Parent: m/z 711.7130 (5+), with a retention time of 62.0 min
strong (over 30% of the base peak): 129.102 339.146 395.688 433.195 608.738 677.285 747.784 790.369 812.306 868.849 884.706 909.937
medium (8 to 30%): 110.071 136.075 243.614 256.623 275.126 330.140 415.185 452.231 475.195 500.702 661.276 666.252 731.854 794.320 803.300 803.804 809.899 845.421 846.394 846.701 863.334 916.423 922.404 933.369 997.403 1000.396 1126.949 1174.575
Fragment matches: 110.07 [Imm-H] | 136.08 [Imm-Y] | 256.62 [b5-18^2+] | 275.13 [b2] | 330.14 [b6-18^2+] | 339.15 [b6^2+] | 395.69 [b7^2+] | 415.19 [b4-18] | 433.20 [b4] | 452.23 [b8^2+] | 475.20 [y4] | 500.70 [y8^2+] | 608.74 [y10^2+] | 661.28 [y5] | 666.25 [y11^2+] | 677.29 [b6] | 731.85 [b13^2+] | 747.78 [y12^2+] | 790.37 [b7] | 803.30 [y13-18^2+] | 803.80 [y13-18^2+ iso1] | 809.90 [b15^2+] | 812.31 [y13^2+] | 845.42 [b16^2+] | 863.33 [y7] | 868.85 [y14^2+] | 884.71 [y23^3+] | 909.94 [b17^2+] | 922.40 [y24^3+] | 933.37 [y15^2+] | 997.40 [y17^2+] | 1000.40 [y8] | 1126.95 [y19^2+] | 1174.58 [b11]
Match: HHGTPM[Oxidation]LLDGVKC[Carbamidomethyl]VGAELEYDSEHSDWHGFD
Estimated confidence: 0.99
Modified residues: oxidation on M6 and carbamidomethylation on C13
Formula: C154H220N42O52S2
Calculated monoisotopic mass: 3553.5303 Da
Error: -0.5 ppm
Explained intensity: 90%
Cleavages seen: 20 of 30
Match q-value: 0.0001
Protein match: Adipose-secreted signaling protein (ADISSP, Q9GZN8)
Location: 144-174
Protein's organism: Homo sapiens
Observed mass: 3553.529 Da
Residues whose order the peaks leave open: G3-T4, P5-M6, D9-V11, S22-E23, S25-D26, H28-D31

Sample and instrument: The sample was taken from Homo sapiens. Sample conditions: strain: HAP1; material: cells; genotype: ADO knockout, transfected with JUNB-FLAG plasmid; health: chronic myelogenous leukemia derived cell line; treatment: non-targeting control siRNA; dose: 25 nM siRNA; medium: IMDM; extract: JUNB-FLAG immunoprecipitation (Flag-Trap), Arg-C digest. Fragmentation was carried out by HCD, with Orbitrap Eclipse as the instrument.